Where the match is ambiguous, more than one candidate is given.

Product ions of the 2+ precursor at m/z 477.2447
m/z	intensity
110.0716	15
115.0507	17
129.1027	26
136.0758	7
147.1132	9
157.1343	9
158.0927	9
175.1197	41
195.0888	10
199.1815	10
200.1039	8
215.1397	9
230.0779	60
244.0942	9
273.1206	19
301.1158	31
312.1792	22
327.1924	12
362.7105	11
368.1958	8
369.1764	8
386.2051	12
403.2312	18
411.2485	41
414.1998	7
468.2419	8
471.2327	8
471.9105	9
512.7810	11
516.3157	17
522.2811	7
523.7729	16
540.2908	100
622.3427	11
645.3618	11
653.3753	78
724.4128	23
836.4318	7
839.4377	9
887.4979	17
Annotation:
  110.0716 imm. H
  115.0507 b2+
  158.0927 y1-NH3+
  175.1197 y1+
  230.0779 b3+
  244.0942 internal GDA
  273.1206 a4+
  301.1158 b4+
  312.1792 y2+
  327.1924 y5++
  362.7105 y6++
  386.2051 a5+
  411.2485 y3+
  414.1998 b5+
  468.2419 precursor-H2O++
  522.2811 y4-H2O+
  540.2908 y4+
  653.3753 y5+
  724.4128 y6+
  839.4377 y7+
Suggested sequence: GGDALEVHR
Conf.: 99%
Mass error: +2.3 ppm; Explained intensity: 70%; Cleavages seen: 7 of 8; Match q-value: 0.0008; Observed mass: 952.475 Da; Peptide ends: one end was not made by the enzyme; Order not fixed by the main ion series: none

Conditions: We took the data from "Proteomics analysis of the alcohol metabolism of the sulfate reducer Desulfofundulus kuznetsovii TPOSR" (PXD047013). Sample organism: Desulfofundulus sp. TPOSR. Sample conditions: strain: TPOSR (DSM 110707); genome: GCF_011393055.1; material: cells; treatment: lactate (20 mM) as electron donor; time: mid-exponential phase. The proteins were cleaved with trypsin. Acquisition details: instrument Orbitrap Exploris 480, fragmentation HCD.